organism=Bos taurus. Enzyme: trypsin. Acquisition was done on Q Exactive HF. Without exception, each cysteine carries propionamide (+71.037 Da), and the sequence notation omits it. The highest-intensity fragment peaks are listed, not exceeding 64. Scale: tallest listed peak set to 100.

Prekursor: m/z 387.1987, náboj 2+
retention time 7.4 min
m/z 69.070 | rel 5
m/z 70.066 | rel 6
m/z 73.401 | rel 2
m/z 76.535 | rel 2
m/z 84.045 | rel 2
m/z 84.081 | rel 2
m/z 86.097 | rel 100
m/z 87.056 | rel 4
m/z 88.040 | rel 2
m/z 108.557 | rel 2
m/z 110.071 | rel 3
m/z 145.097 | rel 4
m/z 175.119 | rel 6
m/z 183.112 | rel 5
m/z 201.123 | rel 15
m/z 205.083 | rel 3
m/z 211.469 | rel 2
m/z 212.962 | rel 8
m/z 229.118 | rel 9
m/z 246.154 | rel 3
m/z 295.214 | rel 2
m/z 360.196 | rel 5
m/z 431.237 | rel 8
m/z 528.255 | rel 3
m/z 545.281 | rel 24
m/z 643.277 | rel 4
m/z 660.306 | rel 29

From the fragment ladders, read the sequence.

For precursor m/z 387.1987 and charge 2+: neutral mass 772.383 Da.

y series, reading in from the C-terminus, initial value water plus a proton (19.018):
y1 175.119: +156.101 = R
y2 246.154: +71.035 = A
y3 360.196: +114.042 = N
y4 431.237: +71.041 = A
y5 545.281: +114.044 = N
y6 660.306: +115.025 = D
How far from the last y ion to MH+? 113.08 = L/I

matched_peptide = IDNANAR; calculated_mass = 772.383 Da. These steps cannot tell L from I.

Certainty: very high, 99%
Identified fragments:
  86.097 L/I immonium
  87.056 N immonium
  88.040 D immonium
  175.119 y1
  201.123 a2
  229.118 b2
  246.154 y2
  360.196 y3
  431.237 y4
  528.255 y5-17
  545.281 y5
  643.277 y6-17
  660.306 y6